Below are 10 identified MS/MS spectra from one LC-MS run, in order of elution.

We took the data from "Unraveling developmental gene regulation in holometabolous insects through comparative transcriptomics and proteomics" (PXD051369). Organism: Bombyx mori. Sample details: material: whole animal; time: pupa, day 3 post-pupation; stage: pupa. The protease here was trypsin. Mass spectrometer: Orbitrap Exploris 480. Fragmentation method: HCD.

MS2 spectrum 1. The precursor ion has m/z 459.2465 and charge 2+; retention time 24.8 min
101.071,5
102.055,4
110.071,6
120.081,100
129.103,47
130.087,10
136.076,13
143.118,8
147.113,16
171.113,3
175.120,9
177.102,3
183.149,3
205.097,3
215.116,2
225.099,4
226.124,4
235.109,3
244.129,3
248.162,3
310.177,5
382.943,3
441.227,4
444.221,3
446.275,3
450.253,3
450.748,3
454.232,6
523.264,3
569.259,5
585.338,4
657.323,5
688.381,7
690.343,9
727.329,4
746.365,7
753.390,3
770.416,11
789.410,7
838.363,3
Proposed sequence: FGQSHLTK (99%)
Explained intensity: 62%
Peak annotations: Imm-Q (101.071), Imm-H (110.071), Imm-F (120.081), y1-H2O (129.103), y1-NH3 (130.087), y1 (147.113), a2 (177.102), b2 (205.097), SH internal (225.099), y2 (248.162), y5 (585.338), y7-NH3 (753.390), y7 (770.416)

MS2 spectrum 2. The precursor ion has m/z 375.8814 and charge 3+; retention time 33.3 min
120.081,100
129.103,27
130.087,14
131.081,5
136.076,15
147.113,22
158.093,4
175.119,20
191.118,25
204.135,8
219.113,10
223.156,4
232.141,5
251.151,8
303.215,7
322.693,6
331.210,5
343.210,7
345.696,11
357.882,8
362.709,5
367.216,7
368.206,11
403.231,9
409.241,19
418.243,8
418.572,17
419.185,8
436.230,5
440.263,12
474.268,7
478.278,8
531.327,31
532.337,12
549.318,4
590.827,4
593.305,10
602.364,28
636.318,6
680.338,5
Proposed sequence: HLNALHPPAR (90%)
Explained intensity: 12%
Peak annotations: y1-NH3 (158.093), y1 (175.119), a2 (223.156), b2 (251.151), y3 (343.210), b4 (436.230), y4 (440.263), b5 (549.318)

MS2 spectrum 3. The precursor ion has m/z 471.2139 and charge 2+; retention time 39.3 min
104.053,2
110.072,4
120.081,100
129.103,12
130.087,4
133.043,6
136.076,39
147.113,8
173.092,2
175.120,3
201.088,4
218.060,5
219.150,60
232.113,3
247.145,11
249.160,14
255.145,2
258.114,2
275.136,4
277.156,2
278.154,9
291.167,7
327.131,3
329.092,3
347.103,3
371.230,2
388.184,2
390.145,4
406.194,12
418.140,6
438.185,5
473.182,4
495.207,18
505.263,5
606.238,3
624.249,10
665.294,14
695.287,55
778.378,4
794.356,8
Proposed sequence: FVAEGC[Carbamidomethyl]MK (99%)
Explained intensity: 72%
Peak annotations: Imm-M (104.053), Imm-F (120.081), y1-H2O (129.103), y1-NH3 (130.087), Imm-C(cam) (133.043), y1 (147.113), AE-CO internal (173.092), AE internal (201.088), GC[Carbamidomethyl] internal (218.060), a2 (219.150), b2 (247.145), y2 (278.154), EGC[Carbamidomethyl]-H2O internal (329.092), EGC[Carbamidomethyl] internal (347.103), AEGC[Carbamidomethyl] internal (418.140), y3 (438.185), y4 (495.207), y5-H2O (606.238), y5 (624.249), y6 (695.287), y7 (794.356)
Likely co-fragmented peptide: YLC[Carbamidomethyl]VDGSK, charge 2, m/z 471.22; its peaks: b2 (277.156), y3 (291.167), y4 (406.194), y5 (505.263), y6 (665.294), y7 (778.378)

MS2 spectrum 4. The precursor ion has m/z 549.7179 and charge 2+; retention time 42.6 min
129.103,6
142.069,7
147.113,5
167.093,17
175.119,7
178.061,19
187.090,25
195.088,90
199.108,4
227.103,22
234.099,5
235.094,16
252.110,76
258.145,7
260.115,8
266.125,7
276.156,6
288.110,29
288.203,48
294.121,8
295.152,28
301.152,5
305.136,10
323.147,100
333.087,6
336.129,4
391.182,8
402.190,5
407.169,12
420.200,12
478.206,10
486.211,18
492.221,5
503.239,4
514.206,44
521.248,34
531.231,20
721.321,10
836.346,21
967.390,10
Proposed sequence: MMDGC[Carbamidomethyl]LDEK (90%)
Explained intensity: 12%
Peak annotations: y1-H2O (129.103), y1 (147.113), a2 (235.094), y2-H2O (258.145), y2 (276.156), y3 (391.182), y6 (721.321), y7 (836.346), y8 (967.390)

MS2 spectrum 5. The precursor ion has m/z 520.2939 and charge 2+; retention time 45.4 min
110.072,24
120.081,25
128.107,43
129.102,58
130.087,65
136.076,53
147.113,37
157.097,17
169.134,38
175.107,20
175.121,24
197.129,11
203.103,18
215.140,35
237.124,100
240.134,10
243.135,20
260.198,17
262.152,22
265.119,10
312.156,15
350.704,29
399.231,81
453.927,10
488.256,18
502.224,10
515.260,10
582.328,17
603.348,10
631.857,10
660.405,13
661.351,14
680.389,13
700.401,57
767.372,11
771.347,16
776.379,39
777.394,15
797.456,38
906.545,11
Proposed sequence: LEPPGVQATK (90%)
Explained intensity: 40%
Peak annotations: y1-H2O (129.102), y1-NH3 (130.087), y1 (147.113), a2 (215.140), b2 (243.135), y7++ (350.704), y8++ (399.231), y6 (603.348), y7 (700.401), y8 (797.456)

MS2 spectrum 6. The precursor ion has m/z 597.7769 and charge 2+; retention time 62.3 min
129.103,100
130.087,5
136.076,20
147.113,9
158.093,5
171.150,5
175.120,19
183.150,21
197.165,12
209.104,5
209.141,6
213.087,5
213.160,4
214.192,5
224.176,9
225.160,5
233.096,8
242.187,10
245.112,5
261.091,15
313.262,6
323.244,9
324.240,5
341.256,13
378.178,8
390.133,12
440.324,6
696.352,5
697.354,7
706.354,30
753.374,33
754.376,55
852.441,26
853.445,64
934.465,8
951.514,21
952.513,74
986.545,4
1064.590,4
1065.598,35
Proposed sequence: MEEVPSAFER (90%)
Explained intensity: 14%
Peak annotations: y1-NH3 (158.093), y1 (175.120), a2 (233.096), b2 (261.091), b3 (390.133), y6 (706.354), y8 (934.465)
Likely co-fragmented peptide: KLVVGVAMYGR, charge 2, m/z 596.85; its peaks: b2 (242.187), b3 (341.256), b4 (440.324), y6 (696.352), y7 (753.374), y8 (852.441), y9 (951.514), y10 (1064.590)

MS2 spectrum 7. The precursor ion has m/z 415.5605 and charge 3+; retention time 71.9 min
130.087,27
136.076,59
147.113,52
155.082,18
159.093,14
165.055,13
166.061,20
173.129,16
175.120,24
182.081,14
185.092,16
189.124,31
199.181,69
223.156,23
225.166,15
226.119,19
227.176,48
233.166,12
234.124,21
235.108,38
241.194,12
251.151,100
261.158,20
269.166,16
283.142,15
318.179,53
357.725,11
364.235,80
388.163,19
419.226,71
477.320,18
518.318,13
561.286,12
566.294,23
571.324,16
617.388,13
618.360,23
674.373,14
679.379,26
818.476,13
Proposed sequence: LHLLSDFTGNK (99%)
Explained intensity: 54%
Peak annotations: y1-NH3 (130.087), y1 (147.113), LL-CO internal (199.181), a2 (223.156), LL internal (227.176), b2 (251.151), y2 (261.158), y3 (318.179), b3 (364.235), y4 (419.226), b4 (477.320), y5 (566.294), b6 (679.379)

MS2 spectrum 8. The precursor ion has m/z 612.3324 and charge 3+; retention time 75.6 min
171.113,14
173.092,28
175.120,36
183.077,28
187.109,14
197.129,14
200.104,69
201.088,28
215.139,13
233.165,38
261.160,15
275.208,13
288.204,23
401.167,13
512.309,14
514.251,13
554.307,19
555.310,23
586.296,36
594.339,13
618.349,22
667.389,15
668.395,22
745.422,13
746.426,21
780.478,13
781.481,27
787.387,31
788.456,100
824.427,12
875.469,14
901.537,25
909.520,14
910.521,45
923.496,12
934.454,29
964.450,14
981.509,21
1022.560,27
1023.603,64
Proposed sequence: VKDVESEFIGIDDLKK (90%)
Explained intensity: 23%
Peak annotations: y2 (275.208), GIDD internal (401.167), y5 (618.349), b7 (787.387), y7 (788.456), y8 (901.537), b8 (934.454)
Likely co-fragmented peptide: AQLELLHELR, charge 2, m/z 611.35; its peaks: y1 (175.120), b2 (200.104), y2 (288.204), y4 (554.307), y5 (667.389), b6 (668.395), y6 (780.478), y7 (909.520)

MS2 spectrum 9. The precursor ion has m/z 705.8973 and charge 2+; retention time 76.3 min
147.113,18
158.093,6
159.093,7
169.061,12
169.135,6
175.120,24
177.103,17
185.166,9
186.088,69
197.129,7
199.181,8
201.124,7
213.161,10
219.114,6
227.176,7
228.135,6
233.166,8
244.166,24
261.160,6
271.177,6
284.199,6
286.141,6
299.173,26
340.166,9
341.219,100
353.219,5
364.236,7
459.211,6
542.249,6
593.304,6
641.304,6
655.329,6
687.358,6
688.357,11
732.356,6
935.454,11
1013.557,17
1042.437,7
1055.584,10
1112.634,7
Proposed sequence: ANIVTEEVTIPPK (99%)
Explained intensity: 61%
Peak annotations: y1 (147.113), a2 (158.093), b2-NH3 (169.061), IV-CO internal (185.166), b2 (186.088), VT internal (201.124), IV internal (213.161), NI internal (228.135), y2 (244.166), a3 (271.177), b3 (299.173), y3 (341.219), VTEE internal (459.211), y9 (1013.557), y10 (1112.634)

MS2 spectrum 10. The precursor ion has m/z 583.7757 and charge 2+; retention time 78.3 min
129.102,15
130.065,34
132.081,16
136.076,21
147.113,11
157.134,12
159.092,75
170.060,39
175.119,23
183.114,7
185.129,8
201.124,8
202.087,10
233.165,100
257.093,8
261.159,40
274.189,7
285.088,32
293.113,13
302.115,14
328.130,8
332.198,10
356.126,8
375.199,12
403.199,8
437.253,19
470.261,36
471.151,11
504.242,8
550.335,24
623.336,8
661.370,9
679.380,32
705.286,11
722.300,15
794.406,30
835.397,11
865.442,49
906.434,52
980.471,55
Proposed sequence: WDADELYVR (99%)
Explained intensity: 39%
Peak annotations: Imm-Y (136.076), Imm-W (159.092), y1 (175.119), y2 (274.189), b2 (302.115), y3 (437.253), y4 (550.335), y5-H2O (661.370), y5 (679.380), y6 (794.406), y7 (865.442), y8 (980.471)